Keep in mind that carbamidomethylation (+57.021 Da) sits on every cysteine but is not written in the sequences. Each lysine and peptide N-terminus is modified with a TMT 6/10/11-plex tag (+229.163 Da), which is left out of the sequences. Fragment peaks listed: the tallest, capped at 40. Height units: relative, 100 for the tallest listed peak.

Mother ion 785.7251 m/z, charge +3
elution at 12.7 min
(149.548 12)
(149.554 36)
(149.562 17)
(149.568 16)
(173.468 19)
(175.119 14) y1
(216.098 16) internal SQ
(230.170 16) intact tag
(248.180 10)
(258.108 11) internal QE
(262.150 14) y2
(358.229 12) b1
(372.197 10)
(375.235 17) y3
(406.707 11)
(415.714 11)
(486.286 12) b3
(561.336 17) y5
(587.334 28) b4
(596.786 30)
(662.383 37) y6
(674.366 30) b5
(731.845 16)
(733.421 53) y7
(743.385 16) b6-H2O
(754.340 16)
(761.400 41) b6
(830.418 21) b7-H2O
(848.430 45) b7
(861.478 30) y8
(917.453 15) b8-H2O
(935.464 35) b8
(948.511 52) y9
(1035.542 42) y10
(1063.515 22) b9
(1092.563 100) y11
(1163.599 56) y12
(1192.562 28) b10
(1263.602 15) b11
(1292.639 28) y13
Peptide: QAGTSSSSQEAGSSQATSVLSR [secure, 99%]
Elemental formula: C90[13C]4H160N29[15N]O40; Calculated monoisotopic mass: 2354.1513 Da; Error: +0.9 ppm; Share of listed intensity explained: 80%; Bonds covered: 19 of 21; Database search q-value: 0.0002; Protein's organism: Chaetomium thermophilum; Precursor neutral mass: 2354.153 Da; Order not fixed by the main ion series: A2-G3, S18-V19

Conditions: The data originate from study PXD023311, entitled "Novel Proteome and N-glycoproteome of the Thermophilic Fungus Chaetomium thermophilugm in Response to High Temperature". Sample: Thermochaetoides thermophila. Sample details: strain: CGMCC 3.17990; material: mycelium; medium: CCM medium; time: 3 days growth; temperature: 30, 50 and 55 °C mixed in one TMT set; fraction: 15. The sample was digested using trypsin. Fragmentation by HCD; spectra measured on Q Exactive Plus.